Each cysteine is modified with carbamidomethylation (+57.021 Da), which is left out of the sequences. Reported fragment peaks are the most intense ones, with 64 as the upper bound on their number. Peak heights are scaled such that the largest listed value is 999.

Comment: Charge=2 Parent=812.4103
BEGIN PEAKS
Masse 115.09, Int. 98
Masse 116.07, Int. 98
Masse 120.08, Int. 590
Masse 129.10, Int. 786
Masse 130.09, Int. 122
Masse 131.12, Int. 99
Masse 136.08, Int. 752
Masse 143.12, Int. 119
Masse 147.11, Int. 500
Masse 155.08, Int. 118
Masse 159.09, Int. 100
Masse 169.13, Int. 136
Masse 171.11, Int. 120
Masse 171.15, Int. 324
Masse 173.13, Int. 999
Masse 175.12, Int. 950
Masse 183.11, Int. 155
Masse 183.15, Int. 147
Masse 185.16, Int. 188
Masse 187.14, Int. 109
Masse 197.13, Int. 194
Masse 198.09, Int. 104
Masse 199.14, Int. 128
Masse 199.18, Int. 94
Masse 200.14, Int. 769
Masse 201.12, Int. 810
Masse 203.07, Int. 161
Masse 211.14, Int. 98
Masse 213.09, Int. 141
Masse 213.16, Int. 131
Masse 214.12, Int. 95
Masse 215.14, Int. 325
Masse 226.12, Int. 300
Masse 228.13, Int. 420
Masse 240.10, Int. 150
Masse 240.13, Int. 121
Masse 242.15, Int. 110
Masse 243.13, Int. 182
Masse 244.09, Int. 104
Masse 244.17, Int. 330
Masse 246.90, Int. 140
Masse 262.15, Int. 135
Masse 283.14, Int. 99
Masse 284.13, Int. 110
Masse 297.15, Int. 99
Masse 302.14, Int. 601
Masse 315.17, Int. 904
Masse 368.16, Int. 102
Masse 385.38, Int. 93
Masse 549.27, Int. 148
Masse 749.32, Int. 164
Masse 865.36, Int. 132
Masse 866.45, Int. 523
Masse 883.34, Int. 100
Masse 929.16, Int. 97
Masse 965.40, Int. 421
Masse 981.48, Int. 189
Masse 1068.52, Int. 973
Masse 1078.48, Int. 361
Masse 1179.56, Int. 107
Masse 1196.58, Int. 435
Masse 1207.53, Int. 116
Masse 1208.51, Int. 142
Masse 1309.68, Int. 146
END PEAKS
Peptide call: TVNLQSDGFICTIR
Confidence: very strong, 99%
Mods: only the fixed ones | Calculated mass: 1622.8086 Da | Error: -1.6 ppm | Bond coverage: 8 of 13 | Source protein: Teneurin-3 (TENM3, Q9P273) | Species: Homo sapiens | Observed mass: 1622.806 Da
Interpreted peaks: Imm-F (120.08); a2 (173.13); y1 (175.12); b2-H2O (183.11); b2 (201.12); b3-H2O (297.15); b3 (315.17); y4 (549.27); y7 (866.45); y8 (981.48); y9 (1068.52); y10-NH3 (1179.56); y10 (1196.58)

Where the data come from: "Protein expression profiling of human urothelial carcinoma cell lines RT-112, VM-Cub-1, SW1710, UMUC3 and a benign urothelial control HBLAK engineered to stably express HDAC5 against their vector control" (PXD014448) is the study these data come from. organism=Homo sapiens. Conditions of this sample: strain: SW1710; material: cultured cells; genotype: empty vector control; health: urothelial carcinoma; medium: DMEM GlutaMAX with 10% fetal calf serum. The peptides result from digestion with trypsin. Acquisition details: instrument Q Exactive, fragmentation HCD.